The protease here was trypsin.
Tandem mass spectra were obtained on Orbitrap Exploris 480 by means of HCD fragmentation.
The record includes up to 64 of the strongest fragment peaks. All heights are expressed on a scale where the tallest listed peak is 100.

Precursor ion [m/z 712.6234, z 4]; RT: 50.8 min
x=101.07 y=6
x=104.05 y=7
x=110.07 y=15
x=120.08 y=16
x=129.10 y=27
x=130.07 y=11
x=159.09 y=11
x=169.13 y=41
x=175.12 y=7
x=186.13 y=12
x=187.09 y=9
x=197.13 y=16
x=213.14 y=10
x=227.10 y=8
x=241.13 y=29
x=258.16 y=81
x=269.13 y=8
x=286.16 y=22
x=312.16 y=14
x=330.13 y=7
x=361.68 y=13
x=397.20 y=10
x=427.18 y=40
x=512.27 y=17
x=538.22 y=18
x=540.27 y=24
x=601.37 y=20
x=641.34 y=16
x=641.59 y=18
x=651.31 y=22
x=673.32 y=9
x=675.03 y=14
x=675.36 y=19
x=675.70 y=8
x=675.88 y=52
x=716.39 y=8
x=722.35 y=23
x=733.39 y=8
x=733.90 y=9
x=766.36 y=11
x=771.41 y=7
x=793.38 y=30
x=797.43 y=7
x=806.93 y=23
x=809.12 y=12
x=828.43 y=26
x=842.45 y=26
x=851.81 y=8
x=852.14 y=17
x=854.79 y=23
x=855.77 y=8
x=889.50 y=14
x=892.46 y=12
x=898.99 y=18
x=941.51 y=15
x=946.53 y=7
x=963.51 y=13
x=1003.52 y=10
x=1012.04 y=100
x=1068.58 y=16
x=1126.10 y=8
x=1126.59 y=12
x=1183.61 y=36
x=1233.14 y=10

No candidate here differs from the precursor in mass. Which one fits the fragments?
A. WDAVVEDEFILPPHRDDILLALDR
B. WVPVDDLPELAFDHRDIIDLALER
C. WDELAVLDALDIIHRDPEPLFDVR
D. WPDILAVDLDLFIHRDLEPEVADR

It is B, WVPVDDLPELAFDHRDIIDLALER.

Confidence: 0.99
Fragment annotation: 110.07: H immonium, 120.08: F immonium, 159.09: W immonium, 169.13: internal VP-CO, 175.12: y1, 197.13: internal VP, 227.10: internal PE, 258.16: a2, 286.16: b2, 312.16: internal PVD, 427.18: internal PVDD, 540.27: internal PVDDL, 601.37: y5, 641.34: y22++++, 641.59: y22++++ iso1, 673.32: internal PELAFD, 675.03: y17+++, 675.36: y17+++ iso1, 675.88: y11++, 716.39: y6, 733.39: y12++, 806.93: y13++, 842.45: y14++, 854.79: y22+++, 898.99: y15++, 963.51: y16++, 1003.52: y17-NH3++, 1012.04: y17++, 1068.58: y18++, 1126.10: y19++, 1126.59: y19++ iso1, 1183.61: y20++, 1233.14: y21++
Likely co-fragmented peptide: HAEEALAAVLESIKEGVKESGKVQIIGFGTFATK [z=5] - 538.22: b5, 651.31: b6, 722.35: b7, 771.41: y7, 793.38: b8, 828.43: y8, 892.46: b9, 941.51: y9